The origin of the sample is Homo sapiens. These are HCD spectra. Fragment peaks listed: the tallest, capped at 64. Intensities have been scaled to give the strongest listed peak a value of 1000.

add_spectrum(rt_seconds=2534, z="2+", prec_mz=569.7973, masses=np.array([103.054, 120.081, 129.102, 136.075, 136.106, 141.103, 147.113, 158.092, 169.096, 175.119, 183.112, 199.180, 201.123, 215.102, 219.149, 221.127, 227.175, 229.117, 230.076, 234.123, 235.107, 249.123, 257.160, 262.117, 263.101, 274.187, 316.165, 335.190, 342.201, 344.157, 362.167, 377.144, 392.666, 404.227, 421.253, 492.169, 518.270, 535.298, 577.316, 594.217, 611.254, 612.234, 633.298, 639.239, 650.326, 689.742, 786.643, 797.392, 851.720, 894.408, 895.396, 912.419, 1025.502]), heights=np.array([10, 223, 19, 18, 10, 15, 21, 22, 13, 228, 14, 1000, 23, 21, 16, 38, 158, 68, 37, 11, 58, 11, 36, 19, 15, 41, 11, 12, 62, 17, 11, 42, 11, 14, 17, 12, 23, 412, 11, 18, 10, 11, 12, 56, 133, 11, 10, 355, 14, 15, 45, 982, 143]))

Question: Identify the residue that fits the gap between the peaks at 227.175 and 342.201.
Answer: The gap comes to 115.026. The residue that fits is aspartate (D), residue mass 115.027.

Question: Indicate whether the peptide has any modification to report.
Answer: None to report.

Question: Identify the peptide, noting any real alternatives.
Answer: IIDFDNFVR
Certainty: 0.99

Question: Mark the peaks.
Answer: 175.119 is y1, 274.187 is y2, 421.253 is y3, 535.298 is y4, 650.326 is y5, 797.392 is y6, 912.419 is y7, 1025.502 is y8, 227.175 is b2, 342.201 is b3, 158.092 is y1-NH3, 257.160 is y2-NH3, 404.227 is y3-NH3, 518.270 is y4-NH3, 633.298 is y5-NH3, 894.408 is y7-H2O, 895.396 is y7-NH3, 199.180 is a2, 201.123 is internal ID-CO, 229.117 is internal ID, 230.076 is internal DN, 234.123 is internal NF-CO, 235.107 is internal DF-CO, 262.117 is internal NF, 263.101 is internal DF, 377.144 is internal FDN, 492.169 is internal DFDN, 120.081 is imm(F)